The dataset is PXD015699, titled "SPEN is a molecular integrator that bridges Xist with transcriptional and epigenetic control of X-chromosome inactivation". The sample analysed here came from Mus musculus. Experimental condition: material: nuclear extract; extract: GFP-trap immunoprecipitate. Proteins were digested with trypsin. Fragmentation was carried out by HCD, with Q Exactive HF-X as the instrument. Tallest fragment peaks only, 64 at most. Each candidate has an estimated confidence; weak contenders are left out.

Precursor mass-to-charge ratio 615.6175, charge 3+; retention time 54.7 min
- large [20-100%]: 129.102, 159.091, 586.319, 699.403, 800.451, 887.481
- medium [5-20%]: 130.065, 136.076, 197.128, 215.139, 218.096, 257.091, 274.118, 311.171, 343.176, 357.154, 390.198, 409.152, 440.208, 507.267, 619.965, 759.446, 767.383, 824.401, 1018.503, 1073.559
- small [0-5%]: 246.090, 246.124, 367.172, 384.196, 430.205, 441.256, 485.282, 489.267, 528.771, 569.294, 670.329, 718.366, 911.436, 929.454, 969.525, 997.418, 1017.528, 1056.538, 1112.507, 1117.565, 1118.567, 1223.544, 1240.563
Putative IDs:
  NMYPVQSNSGPYFNAR (prob. 90%)
Chemical formula: C81H117N23O25S
Monoisotopic mass: 1843.8312 Da
Cleavages seen: 9 of 15
From protein: Zinc finger matrin-type protein 3 (Zmat3, B9EI21)
Location: 212-227
Taxon: Mus musculus
Order taken from the database: N1-M2, P4-V5, S7-N8, F13-R16
Annotation:
- y4, 507.267
- y5, 670.329
- y6, 767.383
- y6 2+, 384.196
- y7, 824.401
- y8, 911.436
- y10, 1112.507
- y11, 1240.563
- b2, 246.090
- b3, 409.152
- y3-NH3, 343.176
- y11-NH3, 1223.544
- a2, 218.096
- imm Y, 136.076
Likely co-fragmented peptide: GVWSTLPVNEK (2+), giving y3 390.198, b4 430.205, y4 489.267, y5 586.319, y6 699.403, y7 800.451, y8 887.481, y9 1073.559